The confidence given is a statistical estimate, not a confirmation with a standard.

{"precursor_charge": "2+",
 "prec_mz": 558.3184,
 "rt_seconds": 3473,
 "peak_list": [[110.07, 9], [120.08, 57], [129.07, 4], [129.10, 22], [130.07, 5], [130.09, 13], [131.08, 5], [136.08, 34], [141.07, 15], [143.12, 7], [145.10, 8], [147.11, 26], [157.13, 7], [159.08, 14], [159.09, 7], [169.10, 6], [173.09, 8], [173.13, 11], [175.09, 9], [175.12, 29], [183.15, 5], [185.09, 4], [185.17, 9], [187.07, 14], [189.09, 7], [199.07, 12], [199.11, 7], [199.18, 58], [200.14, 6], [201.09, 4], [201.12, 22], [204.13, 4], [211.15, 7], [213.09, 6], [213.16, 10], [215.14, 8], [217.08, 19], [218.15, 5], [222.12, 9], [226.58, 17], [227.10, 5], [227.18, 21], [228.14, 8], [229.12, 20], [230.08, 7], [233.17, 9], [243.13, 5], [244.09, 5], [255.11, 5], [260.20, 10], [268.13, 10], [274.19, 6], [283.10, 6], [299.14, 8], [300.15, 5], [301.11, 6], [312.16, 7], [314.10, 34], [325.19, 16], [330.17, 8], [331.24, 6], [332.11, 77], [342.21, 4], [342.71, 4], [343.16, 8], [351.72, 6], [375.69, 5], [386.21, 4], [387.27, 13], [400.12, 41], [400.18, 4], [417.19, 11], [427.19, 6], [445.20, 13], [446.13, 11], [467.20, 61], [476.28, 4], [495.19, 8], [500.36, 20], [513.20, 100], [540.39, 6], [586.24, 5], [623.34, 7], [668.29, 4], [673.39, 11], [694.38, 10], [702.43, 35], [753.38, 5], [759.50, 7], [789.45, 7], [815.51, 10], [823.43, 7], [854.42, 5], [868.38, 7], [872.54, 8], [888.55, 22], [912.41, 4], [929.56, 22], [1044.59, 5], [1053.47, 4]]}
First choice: ADGGLW(ox)LLVR
Probability: 0.90
Modified residues: oxidation on W6; Calculated mass: 1114.6135 Da; Error: +7.8 ppm; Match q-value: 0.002; Precursor neutral mass: 1114.622 Da
What each peak is: [(159.08, "a2+"), (159.09, "imm(W)"), (175.12, "y1+"), (187.07, "b2+"), (244.09, "b3+"), (274.19, "y2+"), (283.10, "b4-H2O+"), (301.11, "b4+"), (351.72, "y5++"), (387.27, "y3+"), (500.36, "y4+"), (702.43, "y5+"), (815.51, "y6+"), (872.54, "y7+"), (929.56, "y8+"), (1044.59, "y9+")]

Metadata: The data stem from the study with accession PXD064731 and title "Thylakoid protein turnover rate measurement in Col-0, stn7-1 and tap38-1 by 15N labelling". The biological material was derived from Arabidopsis thaliana. The sample: strain: Col-0; genotype: wild type; treatment: 15N metabolic labelling. Protease used: trypsin. MS instrument: Orbitrap Exploris 240 | fragmentation: HCD.